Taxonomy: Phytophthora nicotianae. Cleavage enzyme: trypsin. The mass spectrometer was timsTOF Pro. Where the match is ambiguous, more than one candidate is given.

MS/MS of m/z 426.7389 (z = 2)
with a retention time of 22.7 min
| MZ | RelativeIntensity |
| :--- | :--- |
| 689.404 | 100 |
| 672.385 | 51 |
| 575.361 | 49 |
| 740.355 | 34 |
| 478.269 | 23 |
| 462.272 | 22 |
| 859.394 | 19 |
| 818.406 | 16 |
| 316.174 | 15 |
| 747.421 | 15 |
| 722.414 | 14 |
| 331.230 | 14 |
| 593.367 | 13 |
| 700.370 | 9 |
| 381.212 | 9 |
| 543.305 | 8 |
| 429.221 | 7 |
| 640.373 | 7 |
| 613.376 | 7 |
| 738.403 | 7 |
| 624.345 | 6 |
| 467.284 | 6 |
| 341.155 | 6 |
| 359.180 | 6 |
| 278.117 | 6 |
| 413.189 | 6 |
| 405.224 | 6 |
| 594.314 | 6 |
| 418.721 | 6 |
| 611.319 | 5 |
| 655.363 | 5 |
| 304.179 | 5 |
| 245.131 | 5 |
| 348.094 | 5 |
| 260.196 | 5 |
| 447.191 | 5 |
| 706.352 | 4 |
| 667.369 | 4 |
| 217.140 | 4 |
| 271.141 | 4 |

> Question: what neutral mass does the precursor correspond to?
851.463 Da; that is (m/z − 1.00728) times 2.

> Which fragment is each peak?
260.196,y2
331.230,y3
462.272,y4
575.361,y5
689.404,y6
278.117,b2
706.352,b6
672.385,y6-NH3
245.131,internal LM

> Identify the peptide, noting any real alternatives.
YNLMAIK - confident

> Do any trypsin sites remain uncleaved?
Zero.